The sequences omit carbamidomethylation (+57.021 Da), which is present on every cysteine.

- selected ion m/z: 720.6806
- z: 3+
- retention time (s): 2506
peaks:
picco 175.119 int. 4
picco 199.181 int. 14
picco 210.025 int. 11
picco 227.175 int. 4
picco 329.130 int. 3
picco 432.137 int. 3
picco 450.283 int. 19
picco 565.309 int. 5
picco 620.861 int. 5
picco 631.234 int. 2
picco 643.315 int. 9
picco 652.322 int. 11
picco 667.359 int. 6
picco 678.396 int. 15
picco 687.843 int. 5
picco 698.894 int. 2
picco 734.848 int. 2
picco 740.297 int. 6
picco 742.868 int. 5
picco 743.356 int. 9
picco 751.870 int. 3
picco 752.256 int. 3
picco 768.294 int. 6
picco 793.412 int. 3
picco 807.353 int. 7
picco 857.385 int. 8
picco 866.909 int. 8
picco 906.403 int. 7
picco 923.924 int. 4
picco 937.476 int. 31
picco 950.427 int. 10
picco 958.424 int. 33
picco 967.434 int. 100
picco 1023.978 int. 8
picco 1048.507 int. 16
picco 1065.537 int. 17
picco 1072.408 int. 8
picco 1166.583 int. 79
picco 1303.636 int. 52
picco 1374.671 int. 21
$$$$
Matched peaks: y1 (175.119) | y3 (450.283) | y4 (565.309) | y5 (678.396) | y6 (793.412) | y8 (937.476) | y9 (1065.537) | y10 (1166.583) | y11 (1303.636) | y11++ (652.322) | y12 (1374.671) | y12++ (687.843) | y13++ (751.870) | y16++ (923.924) | y17++ (967.434) | y18++ (1023.978) | b2 (227.175) | y9-NH3 (1048.507) | y11-H2O++ (643.315) | y13-H2O++ (742.868) | y13-NH3++ (743.356) | y17-H2O++ (958.424) | a2 (199.181) | SDND internal (432.137)
Top candidate: IISDNDQAHTQGSDIDKFR - near certain, 99%
Modifications: none | Chemical formula: C90H142N28O34 | Monoisotopic mass: 2159.0243 Da | Bond coverage: 14 of 18 | Protein's organism: Chlamydomonas reinhardtii | Residues whose order the peaks leave open: D4-D6, G12-S13, K17-F18

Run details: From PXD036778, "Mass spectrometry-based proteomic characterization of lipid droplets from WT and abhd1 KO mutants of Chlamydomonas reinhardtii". Taxon: Chlamydomonas reinhardtii. Experimental condition: material: isolated lipid droplets; treatment: nitrogen starvation; genotype: abhd1-1 knockout. Proteolysis was carried out with trypsin. Analysis was carried out on Q Exactive HF.